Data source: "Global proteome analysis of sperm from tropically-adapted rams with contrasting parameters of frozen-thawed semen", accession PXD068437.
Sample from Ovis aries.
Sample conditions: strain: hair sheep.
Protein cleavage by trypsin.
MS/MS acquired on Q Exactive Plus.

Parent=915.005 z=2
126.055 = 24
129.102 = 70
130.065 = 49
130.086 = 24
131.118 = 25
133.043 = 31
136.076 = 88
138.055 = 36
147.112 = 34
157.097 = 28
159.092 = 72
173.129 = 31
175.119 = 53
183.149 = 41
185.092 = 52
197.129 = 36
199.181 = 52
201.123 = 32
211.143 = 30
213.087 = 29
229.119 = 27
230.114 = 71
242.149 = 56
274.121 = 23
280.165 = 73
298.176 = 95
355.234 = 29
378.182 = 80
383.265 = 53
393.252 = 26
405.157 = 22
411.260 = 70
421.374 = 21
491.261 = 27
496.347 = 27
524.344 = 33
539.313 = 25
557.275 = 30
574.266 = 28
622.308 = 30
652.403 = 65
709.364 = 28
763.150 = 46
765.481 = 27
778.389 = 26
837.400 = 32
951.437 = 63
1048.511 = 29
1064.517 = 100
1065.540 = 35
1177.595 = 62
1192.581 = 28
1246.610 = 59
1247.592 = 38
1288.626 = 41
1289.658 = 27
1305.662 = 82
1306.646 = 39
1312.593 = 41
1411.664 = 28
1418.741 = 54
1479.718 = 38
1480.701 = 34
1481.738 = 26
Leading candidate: IPSLIQIINSQMIC(cam)AK
Confidence: secure, 99%
PTMs: carbamidomethylation on C14 | Chemical formula: C80H141N21O23S2 | Calculated mass: 1827.9951 Da | Explained intensity: 55% | Cleavages seen: 12 of 15 | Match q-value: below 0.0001 | Precursor neutral mass: 1827.995 Da | Stretches of unproven order: I1-P2, S10-Q11, C14-A15
What each peak is: [(1064.52, "y9"), (298.18, "b3"), (1305.66, "y11"), (378.18, "y3"), (280.17, "b3-H2O"), (411.26, "b4"), (129.10, "y1-H2O"), (652.40, "b6"), (951.44, "y8"), (1177.60, "y10"), (242.15, "internal-IQ"), (1418.74, "y12"), (383.27, "a4"), (185.09, "internal-PS"), (183.15, "a2"), (1288.63, "y11-NH3"), (147.11, "y1"), (524.34, "b5"), (837.40, "y7"), (201.12, "y2-NH3"), (133.04, "imm. C(cam)"), (211.14, "b2"), (622.31, "y5"), (355.23, "internal-LIQ"), (157.10, "internal-PS-CO"), (491.26, "y4"), (765.48, "b7"), (496.35, "a5"), (393.25, "b4-H2O"), (130.09, "y1-NH3"), (274.12, "internal-IC(cam)")]